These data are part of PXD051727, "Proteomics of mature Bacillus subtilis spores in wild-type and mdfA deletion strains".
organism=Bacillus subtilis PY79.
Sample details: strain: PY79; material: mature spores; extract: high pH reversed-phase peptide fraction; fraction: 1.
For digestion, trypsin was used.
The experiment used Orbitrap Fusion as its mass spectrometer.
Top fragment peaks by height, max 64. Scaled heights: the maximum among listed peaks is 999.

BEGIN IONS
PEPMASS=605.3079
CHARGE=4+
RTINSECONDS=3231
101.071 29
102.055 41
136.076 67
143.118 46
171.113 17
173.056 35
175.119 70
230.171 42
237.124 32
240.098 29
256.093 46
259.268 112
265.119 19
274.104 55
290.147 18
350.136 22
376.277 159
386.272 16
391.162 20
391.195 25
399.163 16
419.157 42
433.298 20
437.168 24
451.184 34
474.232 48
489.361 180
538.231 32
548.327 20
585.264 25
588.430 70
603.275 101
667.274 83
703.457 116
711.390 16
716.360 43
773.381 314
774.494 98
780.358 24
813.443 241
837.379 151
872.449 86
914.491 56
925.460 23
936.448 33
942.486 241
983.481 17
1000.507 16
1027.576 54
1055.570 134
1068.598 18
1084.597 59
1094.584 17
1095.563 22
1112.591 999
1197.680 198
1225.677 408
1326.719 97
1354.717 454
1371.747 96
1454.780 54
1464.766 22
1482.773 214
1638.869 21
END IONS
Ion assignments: {"y1 +R": 175.119, "y2 +D": 290.147, "y3 +T": 391.195, "y4 +M(ox)": 538.231, "y5 +E": 667.274, "y6 +I": 780.358, "y7 +G": 837.379, "y8 +V": 936.448, "b1 +(tmt)-R": 386.272, "b5": 813.443, "b6 +E": 942.486, "b7 +L": 1055.570, "b8 +G": 1112.591, "b9 +L": 1225.677, "b10 +E": 1354.717, "b11 +Q": 1482.773, "b13 +VG": 1638.869, "y4-64": 474.232, "y5-64": 603.275, "y6-64": 716.360, "y7-64": 773.381, "y8-64": 872.449, "y9-64": 1000.507, "b6-17": 925.460, "b8-18": 1094.584, "b8-17": 1095.563, "b11-18": 1464.766, "a6": 914.491, "a7": 1027.576, "a8": 1084.597, "a9": 1197.680, "a10": 1326.719, "a11": 1454.780, "LG-28 internal": 143.118, "LG internal": 171.113, "Imm-Q": 101.071, "Imm-E": 102.055, "cleaved tag": 230.171}
Candidate: (tmt)-RPNTDELGLEQVGIEM(ox)TDR
Match confidence: 0.99
Monoisotopic mass: 2417.2059 Da | Precursor error: -1.4 ppm | Explained intensity: 77% | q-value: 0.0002 | Measured neutral mass: 2417.202 Da | Order not shown by the fragments: P2-D5